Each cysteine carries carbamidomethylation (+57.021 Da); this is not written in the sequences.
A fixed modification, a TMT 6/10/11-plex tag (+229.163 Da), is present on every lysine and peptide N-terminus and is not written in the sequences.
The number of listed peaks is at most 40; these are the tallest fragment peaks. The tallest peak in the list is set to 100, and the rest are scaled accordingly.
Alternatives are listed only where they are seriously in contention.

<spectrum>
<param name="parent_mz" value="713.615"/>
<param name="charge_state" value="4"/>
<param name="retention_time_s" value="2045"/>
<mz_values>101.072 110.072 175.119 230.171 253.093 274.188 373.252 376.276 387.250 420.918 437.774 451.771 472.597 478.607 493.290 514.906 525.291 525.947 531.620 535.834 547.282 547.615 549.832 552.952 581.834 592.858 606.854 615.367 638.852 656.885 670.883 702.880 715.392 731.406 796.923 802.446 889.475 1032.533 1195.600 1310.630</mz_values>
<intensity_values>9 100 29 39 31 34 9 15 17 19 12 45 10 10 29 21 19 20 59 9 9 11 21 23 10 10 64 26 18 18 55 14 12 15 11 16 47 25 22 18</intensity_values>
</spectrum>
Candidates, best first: {"GKEEM[Oxidation]LNQHDYE[Methyl]SASLQEVR": "90%"}
Mods: oxidation on M5 and methylation on E12
Chemical formula: C115[13C]8H197N31[15N]2O42S
Bonds covered: 14 of 19
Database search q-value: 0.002
Protein match: Alpha-actinin-3 (Actn3, O88990)
Position in protein: 425-444
Order taken from the database: G1-E3, S15-E18
What each peak is:
| m/z | ion |
|---|---|
| 101.072 | Q immonium |
| 110.072 | H immonium |
| 175.119 | y1 |
| 230.171 | tag ion |
| 253.093 | internal HD |
| 274.188 | y2 |
| 387.250 | b3^2 |
| 451.771 | b4^2 |
| 525.291 | b5^2 |
| 552.952 | b10^3 |
| 581.834 | b6^2 |
| 638.852 | b7^2 |
| 702.880 | b8^2 |
| 731.406 | y6 |
| 802.446 | y7 |
| 889.475 | y8 |
| 1032.533 | y9 |
| 1195.600 | y10 |
| 1310.630 | y11 |

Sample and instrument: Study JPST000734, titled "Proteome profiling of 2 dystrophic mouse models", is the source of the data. Organism(s): Mus musculus. Digestion was done with trypsin. Instrument and fragmentation method: Q Exactive, HCD.